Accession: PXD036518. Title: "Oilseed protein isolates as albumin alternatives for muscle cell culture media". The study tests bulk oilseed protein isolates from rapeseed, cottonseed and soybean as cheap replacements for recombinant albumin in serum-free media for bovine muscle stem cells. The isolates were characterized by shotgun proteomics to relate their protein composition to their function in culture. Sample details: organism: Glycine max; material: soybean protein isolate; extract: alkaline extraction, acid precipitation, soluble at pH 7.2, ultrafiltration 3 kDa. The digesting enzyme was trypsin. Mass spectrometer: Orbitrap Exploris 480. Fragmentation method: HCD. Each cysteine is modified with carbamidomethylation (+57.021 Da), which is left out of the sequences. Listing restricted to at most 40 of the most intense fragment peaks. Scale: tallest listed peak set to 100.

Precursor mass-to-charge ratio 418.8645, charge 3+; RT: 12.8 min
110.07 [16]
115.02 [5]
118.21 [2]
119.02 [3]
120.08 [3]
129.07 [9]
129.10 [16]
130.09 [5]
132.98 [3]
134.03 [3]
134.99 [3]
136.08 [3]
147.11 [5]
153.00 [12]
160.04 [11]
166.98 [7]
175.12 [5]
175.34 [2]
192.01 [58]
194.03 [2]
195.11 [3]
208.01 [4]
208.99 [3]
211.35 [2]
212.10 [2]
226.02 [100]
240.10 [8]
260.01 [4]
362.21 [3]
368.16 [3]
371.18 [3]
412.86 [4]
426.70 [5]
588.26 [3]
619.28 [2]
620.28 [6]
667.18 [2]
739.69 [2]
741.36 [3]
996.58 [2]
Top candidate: QQEQGGHQSQK
Probability: 0.80
Fragment assignments: y(1) = 147.11 | y(3) = 362.21 | y(7) = 741.36 | y(7)^2+ = 371.18 | y(1)-H2O = 129.10 | y(1)-NH3 = 130.09 | y(8)-NH3^2+ = 426.70 | b(2)-NH3 = 240.10 | b(3)-H2O = 368.16 | precursor-H2O^3+ = 412.86 | imm(H) = 110.07